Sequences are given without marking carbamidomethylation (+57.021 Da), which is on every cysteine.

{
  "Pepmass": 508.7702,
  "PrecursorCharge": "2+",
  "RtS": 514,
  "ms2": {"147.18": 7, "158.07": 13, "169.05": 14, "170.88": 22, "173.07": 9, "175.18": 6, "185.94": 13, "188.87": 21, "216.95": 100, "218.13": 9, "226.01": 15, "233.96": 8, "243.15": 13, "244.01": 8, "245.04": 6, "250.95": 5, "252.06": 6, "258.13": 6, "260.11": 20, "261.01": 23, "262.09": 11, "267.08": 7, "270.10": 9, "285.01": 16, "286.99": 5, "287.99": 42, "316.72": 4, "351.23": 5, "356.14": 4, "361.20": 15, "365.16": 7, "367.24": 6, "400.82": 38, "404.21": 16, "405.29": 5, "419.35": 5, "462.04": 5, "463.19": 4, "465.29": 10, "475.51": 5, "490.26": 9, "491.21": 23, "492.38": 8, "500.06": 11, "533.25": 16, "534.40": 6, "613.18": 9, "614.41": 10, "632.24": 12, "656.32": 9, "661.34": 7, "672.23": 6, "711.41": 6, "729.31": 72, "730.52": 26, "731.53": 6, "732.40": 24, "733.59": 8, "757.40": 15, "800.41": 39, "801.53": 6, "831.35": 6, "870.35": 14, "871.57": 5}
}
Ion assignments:
147.18  y1
404.21  y3
533.25  y4
267.08  y4^2
632.24  y5
316.72  y5^2
729.31  y6
365.16  y6^2
800.41  y7
400.82  y7^2
216.95  b2
287.99  b3
613.18  b6
870.35  b8
711.41  y6-H2O
270.10  b3-H2O
260.11  a3
405.29  y3 iso1
534.40  y4 iso1
801.53  y7 iso1
Suggested sequence: TDAPVEKEK
Reliability: confident
Molecular formula: C43H73N11O17 | Calculated monoisotopic mass: 1015.5186 Da | Precursor error: +7.1 ppm | Bond coverage: 6 of 8 | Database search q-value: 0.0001 | Protein: Protein TsgA (tsgA, P60778) | Residues: 195-203 | Measured neutral mass: 1015.526 Da | Order taken from the database: T1-D2, K7-E8

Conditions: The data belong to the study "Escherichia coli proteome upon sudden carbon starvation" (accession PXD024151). The origin of the sample is Escherichia coli. The study compares the proteome of Escherichia coli in exponential growth in LB with cells that were suddenly shifted to carbon-free M9 salts for 4 hours. Each condition has two biological replicates, analysed label-free. Sample conditions: material: cells. Enzyme used for proteolysis: trypsin. Acquired on LTQ Orbitrap Elite with CID. Low-resolution MS/MS; allow 0.5 m/z on fragment masses.